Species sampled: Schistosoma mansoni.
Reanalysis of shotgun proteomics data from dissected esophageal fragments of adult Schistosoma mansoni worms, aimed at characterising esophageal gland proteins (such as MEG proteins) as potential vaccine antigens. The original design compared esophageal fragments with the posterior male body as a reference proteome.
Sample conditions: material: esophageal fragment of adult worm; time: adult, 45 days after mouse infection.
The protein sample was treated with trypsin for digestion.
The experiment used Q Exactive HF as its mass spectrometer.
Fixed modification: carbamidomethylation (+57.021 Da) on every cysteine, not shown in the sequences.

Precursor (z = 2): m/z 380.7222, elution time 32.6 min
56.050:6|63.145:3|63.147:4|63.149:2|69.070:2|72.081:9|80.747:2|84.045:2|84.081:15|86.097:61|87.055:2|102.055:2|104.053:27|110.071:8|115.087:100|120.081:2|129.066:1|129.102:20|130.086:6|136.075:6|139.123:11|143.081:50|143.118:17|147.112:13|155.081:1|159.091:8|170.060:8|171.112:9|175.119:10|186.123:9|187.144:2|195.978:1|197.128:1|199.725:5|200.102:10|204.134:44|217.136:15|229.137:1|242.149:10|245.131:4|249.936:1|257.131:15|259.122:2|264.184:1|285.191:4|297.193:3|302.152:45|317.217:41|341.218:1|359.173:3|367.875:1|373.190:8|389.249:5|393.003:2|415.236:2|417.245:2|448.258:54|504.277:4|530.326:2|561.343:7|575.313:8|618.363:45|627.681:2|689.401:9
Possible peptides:
1) AAGIMIGK, 0.99
Elemental formula: C33H61N9O9S; Calculated mass: 759.4313 Da; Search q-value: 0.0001; Precursor neutral mass: 759.430 Da; Stretches of unproven order: none
Peak assignments:
a2: 115.087
imm L/I: 86.097
y4: 448.258
b2: 143.081
y6: 618.363
int. GIM: 302.152
y2: 204.134
y3: 317.217
imm M: 104.053
y1-H2O: 129.102
int. GI-CO: 143.118
imm K-NH3: 84.081
int. IM-CO: 217.136
y1: 147.112
b3: 200.102
int. AGI: 242.149
y7: 689.401
int. GI: 171.112
y2-H2O: 186.123
int. AGIM: 373.190
y5: 561.343
y1-NH3: 130.086
int. IM: 245.131
int. GIMI: 415.236
int. AG: 129.066